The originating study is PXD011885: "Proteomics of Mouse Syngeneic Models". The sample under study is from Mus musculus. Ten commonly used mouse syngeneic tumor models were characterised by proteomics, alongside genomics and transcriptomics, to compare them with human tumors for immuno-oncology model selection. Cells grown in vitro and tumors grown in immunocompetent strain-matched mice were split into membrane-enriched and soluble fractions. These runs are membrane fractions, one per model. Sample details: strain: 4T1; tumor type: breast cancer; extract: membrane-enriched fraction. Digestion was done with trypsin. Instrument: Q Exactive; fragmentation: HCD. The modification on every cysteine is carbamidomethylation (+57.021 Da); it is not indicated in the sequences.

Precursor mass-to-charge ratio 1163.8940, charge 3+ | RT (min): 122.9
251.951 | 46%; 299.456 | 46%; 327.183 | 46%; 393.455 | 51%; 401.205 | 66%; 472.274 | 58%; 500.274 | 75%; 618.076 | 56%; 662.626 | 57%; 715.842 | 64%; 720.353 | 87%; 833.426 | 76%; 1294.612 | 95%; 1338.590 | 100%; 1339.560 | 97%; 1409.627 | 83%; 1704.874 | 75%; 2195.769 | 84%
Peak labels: y7 = 720.353; y12 = 1338.590; y13 = 1409.627; y24++ = 1294.612; b4 = 401.205; b5 = 500.274
Candidate: VTEAVVATMPEGLTPDLVQEACESELNEATGTK
Posterior probability: 60%
Could also be: anything else (confidence 40%)